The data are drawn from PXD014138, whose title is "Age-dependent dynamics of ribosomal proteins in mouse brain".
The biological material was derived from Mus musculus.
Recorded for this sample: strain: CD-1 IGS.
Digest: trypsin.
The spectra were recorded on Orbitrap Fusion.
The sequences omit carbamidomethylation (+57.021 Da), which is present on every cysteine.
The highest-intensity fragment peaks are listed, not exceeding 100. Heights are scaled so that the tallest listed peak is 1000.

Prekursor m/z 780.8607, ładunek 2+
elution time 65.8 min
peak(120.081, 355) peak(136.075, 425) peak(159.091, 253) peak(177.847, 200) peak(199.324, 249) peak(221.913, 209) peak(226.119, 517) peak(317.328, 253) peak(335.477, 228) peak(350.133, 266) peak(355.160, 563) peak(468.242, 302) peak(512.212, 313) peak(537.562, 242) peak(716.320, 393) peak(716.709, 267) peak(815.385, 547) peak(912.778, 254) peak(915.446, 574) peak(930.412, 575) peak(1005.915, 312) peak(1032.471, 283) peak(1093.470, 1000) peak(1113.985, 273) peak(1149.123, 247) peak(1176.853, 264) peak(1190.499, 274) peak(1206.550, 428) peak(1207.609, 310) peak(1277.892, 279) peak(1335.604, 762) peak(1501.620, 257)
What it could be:
1. PQELYDVYCFAR, very high, 99%
Molecular formula: C71H101N17O21S | Calculated mass: 1559.7079 Da | Precursor error: -0.7 ppm | Protein: Neurocan core protein (Ncan, P55066) | Protein positions: 244-255 | Taxon: Mus musculus
Labelled peaks:
ion	m/z
Imm-F	120.081
Imm-Y	136.075
b2	226.119
b3	355.160
b4	468.242
y5	716.320
y6	815.385
y7	930.412
y8	1093.470
y9	1206.550
y10	1335.604